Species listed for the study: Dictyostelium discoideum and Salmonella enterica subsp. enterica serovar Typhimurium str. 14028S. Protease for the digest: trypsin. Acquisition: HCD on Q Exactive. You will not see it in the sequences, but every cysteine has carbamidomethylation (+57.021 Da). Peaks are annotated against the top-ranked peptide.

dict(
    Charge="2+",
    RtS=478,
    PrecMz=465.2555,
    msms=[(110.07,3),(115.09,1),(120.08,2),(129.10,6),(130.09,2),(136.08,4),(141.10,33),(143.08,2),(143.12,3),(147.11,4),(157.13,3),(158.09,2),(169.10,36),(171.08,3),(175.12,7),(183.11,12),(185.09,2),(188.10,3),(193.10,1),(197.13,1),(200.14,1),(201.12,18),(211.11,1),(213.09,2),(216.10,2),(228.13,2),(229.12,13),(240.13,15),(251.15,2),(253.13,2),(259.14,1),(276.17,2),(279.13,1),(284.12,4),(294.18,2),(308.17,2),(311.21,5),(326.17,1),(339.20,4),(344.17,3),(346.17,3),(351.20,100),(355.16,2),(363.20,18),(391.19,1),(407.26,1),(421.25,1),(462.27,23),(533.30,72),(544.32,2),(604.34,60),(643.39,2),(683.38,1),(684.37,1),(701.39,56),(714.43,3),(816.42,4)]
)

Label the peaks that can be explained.
y1 +R (175.12), y2 +T (276.17), y3 +S (363.20), y4 +V (462.27), y5 +A (533.30), y6 +A (604.34), y7 +P (701.39), y7++ (351.20), y8 +N[Deamidated] (816.42), b2 +LN[Deamidated] (229.12), b3 +P (326.17), y1-NH3 (158.09), y2-NH3 (259.14), y3-NH3 (346.17), y7-H2O (683.38), y7-NH3 (684.37), b2-H2O (211.11), a2 (201.12), int(AA-CO) (115.09), int(PA-CO) (141.10), int(AA) (143.08), int(PA) (169.10), int(N[Deamidated]P-CO) (185.09), int(N[Deamidated]P) (213.09), int(PAA) (240.13), int(N[Deamidated]PA) (284.12), int(PAAV) (339.20), int(N[Deamidated]PAA) (355.16)

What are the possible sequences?
LN[Deamidated]PAAVSTR (firm)

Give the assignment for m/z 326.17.
The annotation at m/z 326.17 is b3, which stands for the first 3 residues (LNP), charge 1+.

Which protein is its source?
Large ribosomal subunit protein uL4 (rpl4, Q54Z69, Dictyostelium discoideum), residues 330 to 338.

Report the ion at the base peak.
The annotation at m/z 351.20 is y7++, which stands for the last 7 residues (PAAVSTR), charge 2+.